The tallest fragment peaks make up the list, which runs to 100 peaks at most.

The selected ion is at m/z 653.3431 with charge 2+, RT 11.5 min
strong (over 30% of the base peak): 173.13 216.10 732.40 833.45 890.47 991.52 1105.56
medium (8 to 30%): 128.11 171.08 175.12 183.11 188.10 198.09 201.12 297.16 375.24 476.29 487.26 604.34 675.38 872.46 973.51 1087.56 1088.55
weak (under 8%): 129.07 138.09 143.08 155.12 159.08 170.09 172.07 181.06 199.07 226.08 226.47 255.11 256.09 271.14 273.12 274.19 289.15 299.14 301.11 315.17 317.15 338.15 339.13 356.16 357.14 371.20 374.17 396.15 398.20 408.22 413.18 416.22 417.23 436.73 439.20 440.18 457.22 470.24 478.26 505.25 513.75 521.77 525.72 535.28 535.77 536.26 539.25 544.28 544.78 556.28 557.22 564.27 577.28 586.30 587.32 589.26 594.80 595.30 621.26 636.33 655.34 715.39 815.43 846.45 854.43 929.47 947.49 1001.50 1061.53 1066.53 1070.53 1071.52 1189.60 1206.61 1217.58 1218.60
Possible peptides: {"VTNTGTGAQTTVR": "99%"}
Modifications: none | Theoretical neutral mass: 1304.6684 Da | Error: +2.5 ppm | Precursor neutral mass: 1304.672 Da | Stretches of unproven order: none
Peak annotations:
y1	175.12
y2	274.19
y3	375.24
y4	476.29
y5	604.34
y6	675.38
y7	732.40
y8	833.45
y8++	417.23
y9	890.47
y10	991.52
y11	1105.56
y12	1206.61
b2	201.12
b3	315.17
b4	416.22
y5-NH3	587.32
y8-H2O++	408.22
y9-H2O	872.46
y9-H2O++	436.73
y10-H2O	973.51
y10-H2O++	487.26
y11-H2O	1087.56
y11-H2O++	544.28
y11-NH3++	544.78
y12-H2O++	594.80
y12-NH3++	595.30
b2-H2O	183.11
b3-H2O	297.16
b4-H2O	398.20
b6-H2O	556.28
a2	173.13
internal GA	129.07
internal TG	159.08
internal TN-CO	188.10
internal TN-H2O	198.09
internal TN	216.10
internal NTG-H2O	255.11
internal NTG	273.12
internal TNT-H2O	299.14
internal TNT	317.15
internal TNTG	374.17

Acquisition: Proteolysis: trypsin. Fragment ions were generated by HCD.